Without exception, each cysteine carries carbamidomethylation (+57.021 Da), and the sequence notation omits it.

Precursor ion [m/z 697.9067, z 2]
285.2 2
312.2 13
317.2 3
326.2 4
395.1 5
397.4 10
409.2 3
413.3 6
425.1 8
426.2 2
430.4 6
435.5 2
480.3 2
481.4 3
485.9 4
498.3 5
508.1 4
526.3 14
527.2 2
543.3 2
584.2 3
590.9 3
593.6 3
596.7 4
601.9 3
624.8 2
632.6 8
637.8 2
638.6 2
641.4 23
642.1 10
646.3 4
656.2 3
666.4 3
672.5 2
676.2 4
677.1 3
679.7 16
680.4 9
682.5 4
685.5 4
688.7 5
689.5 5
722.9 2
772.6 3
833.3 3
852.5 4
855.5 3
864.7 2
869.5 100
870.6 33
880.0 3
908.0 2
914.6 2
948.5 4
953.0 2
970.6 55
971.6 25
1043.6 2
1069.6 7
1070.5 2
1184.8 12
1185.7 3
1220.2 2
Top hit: LPDVTPTQIIAAR
Assignment confidence: 99%
Alternatives: none in contention
Elemental formula: C62H107N17O19
Calculated monoisotopic mass: 1393.7929 Da
Error: +4.3 ppm
Protein's organism: Trypanosoma brucei
Neutral mass: 1393.799 Da
Fragment assignments:
* 317.2 = y3
* 326.2 = b3
* 397.4 = a4
* 413.3 = y4-NH3
* 425.1 = b4
* 426.2 = b4 13C
* 430.4 = y4
* 485.9 = y9++
* 498.3 = a5
* 526.3 = b5
* 527.2 = b5 13C
* 543.3 = y5
* 632.6 = y12-H2O++
* 641.4 = y12++
* 772.6 = y7
* 869.5 = y8
* 870.6 = y8 13C
* 948.5 = b9-NH3
* 970.6 = y9
* 971.6 = y9 13C
* 1069.6 = y10
* 1070.5 = y10 13C
* 1184.8 = y11
* 1185.7 = y11 13C

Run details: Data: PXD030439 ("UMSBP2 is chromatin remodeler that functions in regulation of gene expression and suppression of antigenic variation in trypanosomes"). Sample species: Trypanosoma brucei. The sample: material: cell lysate; treatment: affinity pull-down with TbUMSBP2 bait; extract: high-salt eluate, SDS-PAGE gel band, tryptic digest. Peptides were produced with trypsin as the protease. Measured on LTQ Orbitrap (CID). Fragments were measured at unit resolution, so match them within 0.5 m/z.